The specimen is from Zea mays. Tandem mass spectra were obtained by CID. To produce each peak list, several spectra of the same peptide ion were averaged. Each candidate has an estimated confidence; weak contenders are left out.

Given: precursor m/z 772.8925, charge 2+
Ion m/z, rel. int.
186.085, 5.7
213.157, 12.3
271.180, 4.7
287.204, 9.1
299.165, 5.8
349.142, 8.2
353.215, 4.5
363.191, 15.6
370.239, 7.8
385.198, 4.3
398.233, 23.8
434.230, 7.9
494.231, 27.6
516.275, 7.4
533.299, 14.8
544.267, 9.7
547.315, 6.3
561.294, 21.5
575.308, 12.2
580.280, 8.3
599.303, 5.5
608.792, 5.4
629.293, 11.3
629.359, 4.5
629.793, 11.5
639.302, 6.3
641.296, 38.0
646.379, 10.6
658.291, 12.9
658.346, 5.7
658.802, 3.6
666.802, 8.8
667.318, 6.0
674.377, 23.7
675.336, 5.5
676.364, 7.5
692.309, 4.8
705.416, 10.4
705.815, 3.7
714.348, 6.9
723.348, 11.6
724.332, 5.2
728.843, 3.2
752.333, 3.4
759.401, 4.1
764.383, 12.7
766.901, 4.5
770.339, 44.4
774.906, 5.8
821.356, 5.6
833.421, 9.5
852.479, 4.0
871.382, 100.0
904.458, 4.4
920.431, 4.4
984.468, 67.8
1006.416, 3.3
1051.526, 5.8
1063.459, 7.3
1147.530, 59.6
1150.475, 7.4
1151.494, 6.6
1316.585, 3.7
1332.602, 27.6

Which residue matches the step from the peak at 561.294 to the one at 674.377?
They sit 113.083 apart, and that matches leucine or isoleucine (L/I) (residue mass 113.084).

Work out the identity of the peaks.
363.191 y3+ +STR, 494.231 y4+ +M, 641.296 y5+ +F, 770.339 y6+ +E, 871.382 y7+ +T, 984.468 y8+ +L, 1147.530 y9+ +Y, 1332.602 y11+ +GQ, 666.802 y11++, 723.348 y12++ +L, 213.157 b2+ +VL, 398.233 b4+ +GQ, 561.294 b5+ +Y, 674.377 b6+ +L, 904.458 b8+ +TE, 1051.526 b9+ +F, 752.333 y6-H2O+, 629.293 y10-H2O++, 658.291 y11-NH3++, 714.348 y12-H2O++, 544.267 b5-NH3+, 370.239 a4+, 533.299 a5+, 646.379 a6+, 186.085 internal GQ, 299.165 internal LGQ, 349.142 internal GQY, 629.793 y10-H2O++ isotope, 658.802 y11-NH3++ isotope

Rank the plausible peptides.
1. VLGQYLTEFMSTR 0.99